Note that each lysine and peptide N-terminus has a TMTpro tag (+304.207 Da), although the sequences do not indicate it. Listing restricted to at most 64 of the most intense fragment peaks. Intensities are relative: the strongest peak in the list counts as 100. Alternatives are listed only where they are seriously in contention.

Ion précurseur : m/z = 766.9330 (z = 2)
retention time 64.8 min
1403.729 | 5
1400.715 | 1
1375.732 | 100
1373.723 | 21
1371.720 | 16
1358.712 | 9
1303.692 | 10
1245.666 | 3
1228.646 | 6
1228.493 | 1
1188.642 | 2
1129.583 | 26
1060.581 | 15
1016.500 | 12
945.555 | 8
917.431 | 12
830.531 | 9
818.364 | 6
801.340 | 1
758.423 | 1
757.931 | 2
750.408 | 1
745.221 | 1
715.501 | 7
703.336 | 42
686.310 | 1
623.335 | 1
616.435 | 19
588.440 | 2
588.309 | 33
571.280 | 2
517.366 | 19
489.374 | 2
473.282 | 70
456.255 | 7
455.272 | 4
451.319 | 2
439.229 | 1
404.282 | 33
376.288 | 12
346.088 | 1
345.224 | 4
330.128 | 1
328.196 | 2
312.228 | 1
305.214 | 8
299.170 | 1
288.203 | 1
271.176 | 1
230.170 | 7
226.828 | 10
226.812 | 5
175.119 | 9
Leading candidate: VLVVDDDQGLR - almost certain, 99%
Modifications: only the fixed ones
Molecular formula: C60[13C]7H114N16[15N]2O22
Intensity explained: 67%
Backbone bonds with an ion: 10 of 10
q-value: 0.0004
Neutral mass: 1531.851 Da
Residues the ladder does not order: none
Peak assignments: 175.119 is y1; 271.176 is y2-NH3; 288.203 is y2; 299.170 is internal QGL; 305.214 is tag ion; 312.228 is internal LVV; 328.196 is y3-NH3; 330.128 is internal VDD; 345.224 is y3; 346.088 is internal DDD; 376.288 is a1; 404.282 is b1; 455.272 is y4-H2O; 456.255 is y4-NH3; 473.282 is y4; 489.374 is a2; 517.366 is b2; 571.280 is y5-NH3; 588.309 is y5; 588.440 is a3; 616.435 is b3; 686.310 is y6-NH3; 703.336 is y6; 715.501 is b4; 757.931 is parent-H2O^2; 758.423 is parent-NH3^2; 801.340 is y7-NH3; 818.364 is y7; 830.531 is b5; 917.431 is y8; 945.555 is b6; 1016.500 is y9; 1060.581 is b7; 1129.583 is y10; 1188.642 is b8; 1228.646 is b9-NH3; 1245.666 is b9

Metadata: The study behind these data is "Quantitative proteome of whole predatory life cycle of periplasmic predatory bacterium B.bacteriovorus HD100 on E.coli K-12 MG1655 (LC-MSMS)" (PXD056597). The sample was obtained from Bdellovibrio bacteriovorus HD100. Sample details: strain: HD100 and K-12 MG1655; material: cell pellet; genotype: wild type; medium: Ca/HEPES buffer. Enzyme: trypsin. Which instrument? Orbitrap Fusion Lumos.